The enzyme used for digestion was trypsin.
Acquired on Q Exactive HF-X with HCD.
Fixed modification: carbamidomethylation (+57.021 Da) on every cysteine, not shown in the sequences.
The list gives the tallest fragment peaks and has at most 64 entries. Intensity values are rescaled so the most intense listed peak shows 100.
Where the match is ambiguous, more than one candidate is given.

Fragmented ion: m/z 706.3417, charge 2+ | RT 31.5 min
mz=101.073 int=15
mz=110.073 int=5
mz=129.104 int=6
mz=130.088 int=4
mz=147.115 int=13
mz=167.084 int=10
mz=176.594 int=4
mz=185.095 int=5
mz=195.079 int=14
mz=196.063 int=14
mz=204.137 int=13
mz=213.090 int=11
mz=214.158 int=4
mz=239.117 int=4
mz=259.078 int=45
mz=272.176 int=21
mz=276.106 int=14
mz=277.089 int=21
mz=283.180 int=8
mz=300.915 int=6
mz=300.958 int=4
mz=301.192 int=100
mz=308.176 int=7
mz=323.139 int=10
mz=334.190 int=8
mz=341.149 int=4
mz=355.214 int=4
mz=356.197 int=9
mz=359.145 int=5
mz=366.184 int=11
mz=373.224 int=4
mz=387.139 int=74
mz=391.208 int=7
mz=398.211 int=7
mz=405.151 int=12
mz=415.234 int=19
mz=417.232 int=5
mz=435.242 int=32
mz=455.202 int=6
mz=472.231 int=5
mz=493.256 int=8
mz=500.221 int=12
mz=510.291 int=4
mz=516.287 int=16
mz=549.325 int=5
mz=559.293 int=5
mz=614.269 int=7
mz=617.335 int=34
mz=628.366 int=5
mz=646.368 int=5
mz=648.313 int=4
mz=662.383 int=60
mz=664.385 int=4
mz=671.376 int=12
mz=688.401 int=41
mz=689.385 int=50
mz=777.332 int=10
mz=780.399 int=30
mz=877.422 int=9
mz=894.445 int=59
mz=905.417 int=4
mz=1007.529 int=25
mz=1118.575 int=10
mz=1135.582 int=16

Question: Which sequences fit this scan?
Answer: EM[Oxidation]QLNYTTNPGK
Conf.: almost certain

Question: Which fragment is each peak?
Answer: y(1) (147.115), y(2) (204.137), y(3) (301.192), y(4) (415.234), y(5) (516.287), y(6) (617.335), y(7) (780.399), y(8) (894.445), y(9) (1007.529), y(10) (1135.582), b(2) (277.089), b(3) (405.151), y(1)-H2O (129.104), y(1)-NH3 (130.088), y(3)-H2O (283.180), y(4)-NH3 (398.211), y(8)-NH3 (877.422), y(10)-H2O++ (559.293), b(2)-CH4SO (213.090), b(2)-H2O (259.078), b(3)-CH4SO (341.149), b(3)-H2O (387.139), b(4)-H2O (500.221), b(5)-H2O (614.269), b(6)-H2O (777.332), int. M[Oxidation]Q (276.106), int. QLN (356.197), imm Q (101.073)

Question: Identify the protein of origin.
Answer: DUF3533 domain-containing protein (CNY62_10270, A0A291C051, Brochothrix thermosphacta), residues 128 to 139; it is shared, with other genes numbering 1.